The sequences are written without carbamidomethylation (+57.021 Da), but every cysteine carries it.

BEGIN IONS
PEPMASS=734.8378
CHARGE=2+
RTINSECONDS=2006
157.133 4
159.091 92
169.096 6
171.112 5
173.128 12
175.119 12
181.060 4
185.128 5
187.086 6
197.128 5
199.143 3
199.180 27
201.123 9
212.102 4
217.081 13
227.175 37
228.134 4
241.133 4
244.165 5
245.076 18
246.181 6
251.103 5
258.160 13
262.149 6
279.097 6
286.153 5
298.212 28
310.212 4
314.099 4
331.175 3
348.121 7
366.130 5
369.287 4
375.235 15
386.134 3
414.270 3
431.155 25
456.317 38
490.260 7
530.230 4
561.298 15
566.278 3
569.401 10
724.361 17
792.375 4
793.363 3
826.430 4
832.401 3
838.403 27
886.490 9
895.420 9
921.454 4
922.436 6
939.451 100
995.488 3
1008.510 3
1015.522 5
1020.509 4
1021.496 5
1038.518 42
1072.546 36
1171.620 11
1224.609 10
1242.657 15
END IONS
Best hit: DEWVTNYADLSR
Assignment confidence: 0.99
Mods: none
Theoretical neutral mass: 1467.6630 Da
Precursor error: -1.3 ppm
Explained intensity: 55%
Backbone bonds with an ion: 10 of 11
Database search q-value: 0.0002
Fragment matches: [(159.091, "immonium W"), (173.128, "int(VT-CO)"), (175.119, "y1"), (201.123, "int(VT)"), (217.081, "a2"), (245.076, "b2"), (258.160, "int(WV-CO)"), (262.149, "y2"), (286.153, "int(WV)"), (375.235, "y3"), (431.155, "b3"), (490.260, "y4"), (561.298, "y5"), (724.361, "y6"), (838.403, "y7"), (939.451, "y8"), (1020.509, "y9-H2O"), (1021.496, "y9-NH3"), (1038.518, "y9"), (1224.609, "y10")]

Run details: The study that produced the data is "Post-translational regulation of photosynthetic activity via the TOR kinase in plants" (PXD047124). The sample was obtained from Nicotiana benthamiana. The sample: material: leaf; treatment: biotin labelling; time: 30 min; extract: streptavidin enrichment of biotinylated proteins. The enzyme used for digestion was trypsin. The peptide ions were fragmented by HCD; the mass spectrometer was Q Exactive.